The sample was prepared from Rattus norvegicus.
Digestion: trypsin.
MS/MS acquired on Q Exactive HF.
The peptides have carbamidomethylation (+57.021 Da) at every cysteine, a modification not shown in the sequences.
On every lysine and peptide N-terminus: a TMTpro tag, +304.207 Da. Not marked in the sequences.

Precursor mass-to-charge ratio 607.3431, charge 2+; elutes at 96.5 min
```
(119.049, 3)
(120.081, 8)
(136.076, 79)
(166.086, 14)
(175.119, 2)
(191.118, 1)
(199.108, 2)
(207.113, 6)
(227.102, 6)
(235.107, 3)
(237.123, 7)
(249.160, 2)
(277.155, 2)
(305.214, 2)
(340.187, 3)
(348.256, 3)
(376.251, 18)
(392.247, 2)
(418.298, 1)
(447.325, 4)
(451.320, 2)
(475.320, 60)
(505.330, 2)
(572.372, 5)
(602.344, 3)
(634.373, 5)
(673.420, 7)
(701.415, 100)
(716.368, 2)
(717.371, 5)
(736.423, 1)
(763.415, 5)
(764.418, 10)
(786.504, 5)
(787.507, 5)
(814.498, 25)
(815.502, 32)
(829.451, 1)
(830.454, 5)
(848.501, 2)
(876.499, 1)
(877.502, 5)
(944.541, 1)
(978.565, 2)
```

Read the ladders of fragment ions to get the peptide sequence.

Neutral mass 1212.672 Da (precursor m/z 607.3431, 2+).

b series, N-terminal end first, starting from the mass of a proton (1.007):
b1 376.251: +375.244 = A with the terminal +304.21
b2 475.320: +99.069 = V
b3 572.372: +97.052 = P
b4 701.415: +129.043 = E
b5 814.498: +113.083 = L/I
Last b ion to whole peptide (MH+, less water): 381.17 = an open gap

What the steps support is AVPEL{381.17}; they leave the rest open. L = Leu or Ile.

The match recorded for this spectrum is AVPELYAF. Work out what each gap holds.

- YAF: calculated 381.169, observed 381.17
Peptide mass: 1212.672 Da (calculated).

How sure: 0.99
Fragment annotation: Imm-F (120.081), Imm-Y (136.076), y1 (166.086), internal PE-CO (199.108), internal YA-CO (207.113), internal PE (227.102), internal YA (235.107), y2 (237.123), internal LY-CO (249.160), internal LY (277.155), whole tag (305.214), internal PEL (340.187), a1 (348.256), b1 (376.251), a2 (447.325), b2 (475.320), b3 (572.372), a4 (673.420), b4 (701.415), a5 (786.504), b5 (814.498)